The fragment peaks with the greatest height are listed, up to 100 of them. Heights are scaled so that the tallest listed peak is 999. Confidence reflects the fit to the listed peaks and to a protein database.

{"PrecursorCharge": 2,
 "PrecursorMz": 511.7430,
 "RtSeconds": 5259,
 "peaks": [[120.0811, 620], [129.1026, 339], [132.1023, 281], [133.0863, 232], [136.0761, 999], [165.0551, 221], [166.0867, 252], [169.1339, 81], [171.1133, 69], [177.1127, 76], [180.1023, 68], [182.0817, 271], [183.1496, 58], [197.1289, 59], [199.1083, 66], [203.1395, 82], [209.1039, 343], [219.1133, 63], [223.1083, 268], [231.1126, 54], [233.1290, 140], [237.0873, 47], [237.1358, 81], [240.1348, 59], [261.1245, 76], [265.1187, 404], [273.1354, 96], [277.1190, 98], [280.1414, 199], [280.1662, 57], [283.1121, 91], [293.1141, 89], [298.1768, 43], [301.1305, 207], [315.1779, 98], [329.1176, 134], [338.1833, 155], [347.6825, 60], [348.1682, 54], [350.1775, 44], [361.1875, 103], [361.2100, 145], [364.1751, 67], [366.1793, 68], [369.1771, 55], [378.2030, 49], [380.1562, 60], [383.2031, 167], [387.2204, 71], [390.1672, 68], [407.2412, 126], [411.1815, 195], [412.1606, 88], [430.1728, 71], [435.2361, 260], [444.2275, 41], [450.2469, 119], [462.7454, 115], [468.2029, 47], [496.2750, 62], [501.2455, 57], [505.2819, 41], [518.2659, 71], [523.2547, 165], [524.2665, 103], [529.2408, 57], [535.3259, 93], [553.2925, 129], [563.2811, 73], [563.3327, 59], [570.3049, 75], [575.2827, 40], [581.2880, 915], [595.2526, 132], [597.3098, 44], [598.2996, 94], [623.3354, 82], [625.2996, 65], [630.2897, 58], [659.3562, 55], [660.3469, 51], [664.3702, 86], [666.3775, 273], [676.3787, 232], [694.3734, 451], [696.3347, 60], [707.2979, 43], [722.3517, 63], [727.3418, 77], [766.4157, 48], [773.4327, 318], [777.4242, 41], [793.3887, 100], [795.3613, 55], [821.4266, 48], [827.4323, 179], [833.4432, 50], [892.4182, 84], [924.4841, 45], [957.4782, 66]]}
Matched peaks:
m/z 182.08: y1 +Y
m/z 329.12: y2 +M[Oxidation]
m/z 209.10: b2 +HA
m/z 280.14: b3 +A
m/z 411.18: b4 +M
m/z 524.27: b5 +L
m/z 581.29: b6 +G
m/z 694.37: b7 +L
m/z 265.12: y2-CH4SO
m/z 378.20: y3-CH4SO
m/z 821.43: y8-CH4SO
m/z 563.28: b6-H2O
m/z 496.28: a5
m/z 553.29: a6
m/z 666.38: a7
m/z 136.08: imm Y
Possible sequences:
1) HAAMLGLM[Oxidation]Y (0.99)
Formula: C45H71N11O12S2 | Intensity explained: 34% | Bond coverage: 7 of 8 | Protein: Dolichyl-diphosphooligosaccharide--protein glycosyltransferase subunit 2 (RPN2, P04844) | Protein positions: 583-591 | Taxon: Homo sapiens | Precursor neutral mass: 1021.471 Da | Stretches of unproven order: H1-A2

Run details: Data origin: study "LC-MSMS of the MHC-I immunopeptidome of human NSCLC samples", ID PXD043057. Sample from Homo sapiens. Conditions of this sample: material: lung tumor tissue; clinical group: non-small cell lung carcinoma; extract: MHC class I immunoprecipitation (W6/32), eluted peptides. Sample preparation did not include digestion with a protease. Acquisition was done on orbitrap.